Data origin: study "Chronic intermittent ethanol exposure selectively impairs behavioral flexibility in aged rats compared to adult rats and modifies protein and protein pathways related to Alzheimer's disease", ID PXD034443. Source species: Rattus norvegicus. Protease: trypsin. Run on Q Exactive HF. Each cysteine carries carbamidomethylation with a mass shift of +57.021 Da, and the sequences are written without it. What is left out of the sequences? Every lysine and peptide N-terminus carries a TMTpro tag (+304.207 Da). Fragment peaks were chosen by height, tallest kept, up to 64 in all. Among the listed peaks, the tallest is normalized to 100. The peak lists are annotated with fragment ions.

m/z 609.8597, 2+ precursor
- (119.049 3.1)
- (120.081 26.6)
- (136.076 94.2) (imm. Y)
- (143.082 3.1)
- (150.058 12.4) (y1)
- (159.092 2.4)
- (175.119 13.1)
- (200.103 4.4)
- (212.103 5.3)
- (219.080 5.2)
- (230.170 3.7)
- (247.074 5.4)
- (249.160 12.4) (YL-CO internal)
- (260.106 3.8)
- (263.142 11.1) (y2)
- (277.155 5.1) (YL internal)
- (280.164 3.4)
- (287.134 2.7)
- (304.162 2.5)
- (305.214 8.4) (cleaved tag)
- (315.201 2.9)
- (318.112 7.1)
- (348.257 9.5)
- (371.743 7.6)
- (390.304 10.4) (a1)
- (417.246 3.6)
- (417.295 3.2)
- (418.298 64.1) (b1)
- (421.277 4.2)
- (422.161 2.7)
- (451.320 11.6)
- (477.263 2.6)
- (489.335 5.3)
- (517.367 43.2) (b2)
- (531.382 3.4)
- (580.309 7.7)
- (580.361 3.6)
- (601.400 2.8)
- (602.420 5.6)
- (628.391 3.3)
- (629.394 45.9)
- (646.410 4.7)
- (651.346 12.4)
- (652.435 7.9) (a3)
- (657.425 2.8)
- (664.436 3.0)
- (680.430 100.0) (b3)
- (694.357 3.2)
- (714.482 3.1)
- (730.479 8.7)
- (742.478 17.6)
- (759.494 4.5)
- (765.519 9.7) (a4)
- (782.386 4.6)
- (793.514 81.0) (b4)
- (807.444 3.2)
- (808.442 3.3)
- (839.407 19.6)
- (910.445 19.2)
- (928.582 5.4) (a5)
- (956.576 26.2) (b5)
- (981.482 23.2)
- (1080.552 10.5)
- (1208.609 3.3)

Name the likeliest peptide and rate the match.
{"LVYLYLM": 0.98}

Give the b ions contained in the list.
b1, b2, b3, b4 and b5.

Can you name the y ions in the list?
y1 and y2.

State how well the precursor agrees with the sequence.
The calculated m/z is 609.8600, so the error is -0.5 ppm.

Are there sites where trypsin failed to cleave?
No site was missed.